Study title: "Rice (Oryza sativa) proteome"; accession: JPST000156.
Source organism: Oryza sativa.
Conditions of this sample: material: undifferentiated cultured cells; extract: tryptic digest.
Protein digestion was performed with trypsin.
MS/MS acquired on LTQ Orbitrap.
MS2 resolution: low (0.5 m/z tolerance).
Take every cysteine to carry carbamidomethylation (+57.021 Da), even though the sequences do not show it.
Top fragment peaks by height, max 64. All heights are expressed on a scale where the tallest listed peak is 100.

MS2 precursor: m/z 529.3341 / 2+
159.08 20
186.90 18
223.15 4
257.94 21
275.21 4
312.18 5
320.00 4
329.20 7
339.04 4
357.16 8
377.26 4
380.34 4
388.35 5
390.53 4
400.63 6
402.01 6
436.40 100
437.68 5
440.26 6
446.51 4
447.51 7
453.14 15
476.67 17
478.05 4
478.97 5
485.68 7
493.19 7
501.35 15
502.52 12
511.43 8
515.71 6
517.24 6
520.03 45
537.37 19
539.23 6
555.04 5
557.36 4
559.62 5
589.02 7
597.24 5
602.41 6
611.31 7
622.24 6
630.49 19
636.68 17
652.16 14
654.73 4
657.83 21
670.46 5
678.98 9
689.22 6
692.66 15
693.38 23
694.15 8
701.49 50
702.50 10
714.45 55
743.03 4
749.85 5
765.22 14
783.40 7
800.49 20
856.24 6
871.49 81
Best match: SVAVAEIIKK
Confidence: firm, 99%
Modified residues: none; Calculated mass: 1056.6543 Da; Error: -0.6 ppm; Bond coverage: 7 of 9; Residues the ladder does not order: S1-V2
Fragment ions: 159.08 a2 | 186.90 b2 | 257.94 b3 | 275.21 y2 | 329.20 a4 | 339.04 b4-H2O | 357.16 b4 | 388.35 y3 | 436.40 y8++ | 501.35 y4 | 520.03 p-H2O++ | 539.23 b6-H2O | 557.36 b6 | 630.49 y5 | 670.46 b7 | 701.49 y6 | 702.50 y6 M+1 | 800.49 y7 | 871.49 y8